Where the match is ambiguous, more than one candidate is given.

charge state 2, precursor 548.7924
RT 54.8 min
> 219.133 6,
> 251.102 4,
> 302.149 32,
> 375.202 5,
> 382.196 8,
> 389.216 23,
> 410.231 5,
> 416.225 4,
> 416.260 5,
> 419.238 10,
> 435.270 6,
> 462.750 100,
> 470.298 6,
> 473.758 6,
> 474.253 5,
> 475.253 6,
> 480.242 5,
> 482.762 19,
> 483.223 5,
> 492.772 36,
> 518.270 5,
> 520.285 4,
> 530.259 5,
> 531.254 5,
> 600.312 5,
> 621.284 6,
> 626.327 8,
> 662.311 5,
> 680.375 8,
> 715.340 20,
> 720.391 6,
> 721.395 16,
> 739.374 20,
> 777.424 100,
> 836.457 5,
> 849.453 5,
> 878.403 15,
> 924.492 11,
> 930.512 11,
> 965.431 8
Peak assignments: 302.149: b3-H2O | 389.216: y7²⁺ | 435.270: y3 | 462.750: y8²⁺ | 662.311: b7 | 680.375: y6 | 777.424: y7 | 924.492: y8
Proposed peptide: ATFPSSAFLR
Match probability: 0.90
Next best: none in contention
Calculated monoisotopic mass: 1095.5713 Da
Error: -1.0 ppm
Explained intensity: 50%
Organism: Homo sapiens
Observed mass: 1095.570 Da

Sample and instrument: The origin of the sample is Homo sapiens. Sample details: extract: HLA ligand immunoaffinity purification; method: Orbitrap Fusion Lumos DDA. No protease was used to prepare these peptides. The fragments were produced by CID.